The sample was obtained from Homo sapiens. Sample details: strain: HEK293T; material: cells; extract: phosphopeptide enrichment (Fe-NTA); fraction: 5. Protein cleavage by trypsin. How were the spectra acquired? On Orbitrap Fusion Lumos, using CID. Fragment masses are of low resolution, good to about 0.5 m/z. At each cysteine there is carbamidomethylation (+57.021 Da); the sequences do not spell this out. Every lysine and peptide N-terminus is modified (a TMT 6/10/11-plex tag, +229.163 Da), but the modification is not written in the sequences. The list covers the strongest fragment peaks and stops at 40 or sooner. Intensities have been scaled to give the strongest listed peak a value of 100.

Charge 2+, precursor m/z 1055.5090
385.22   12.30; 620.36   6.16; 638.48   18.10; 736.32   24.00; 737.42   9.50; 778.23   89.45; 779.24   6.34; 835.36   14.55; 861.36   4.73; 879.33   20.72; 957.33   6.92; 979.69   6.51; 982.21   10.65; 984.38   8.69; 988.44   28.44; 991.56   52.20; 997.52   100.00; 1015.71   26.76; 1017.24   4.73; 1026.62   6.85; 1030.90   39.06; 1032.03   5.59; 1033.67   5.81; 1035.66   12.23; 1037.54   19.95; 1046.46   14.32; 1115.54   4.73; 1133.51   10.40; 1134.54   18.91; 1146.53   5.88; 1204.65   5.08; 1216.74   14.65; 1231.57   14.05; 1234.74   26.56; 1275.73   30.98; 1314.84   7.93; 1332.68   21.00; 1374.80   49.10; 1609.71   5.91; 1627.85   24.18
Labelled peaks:
- y3, 385.22
- y6-H3PO4, 638.48
- y6, 736.32
- b6, 778.23
- b6 iso1, 779.24
- y7, 835.36
- b7-H2O, 861.36
- b7, 879.33
- y9-H3PO4, 979.69
- prec-H2O²⁺, 1046.46
- y11-H3PO4, 1133.51
- y10, 1134.54
- b10, 1146.53
- y11, 1231.57
- y12-H3PO4, 1234.74
- b11, 1275.73
- y12, 1332.68
- b12, 1374.80
- b15-H3PO4, 1627.85
Shortlist:
1. SMGTGDTPGLEVPSS[+79.9663]PLR, 80%
2. SMGTGDTPGLEVPS[+79.9663]SPLR, 10%
Species: Homo sapiens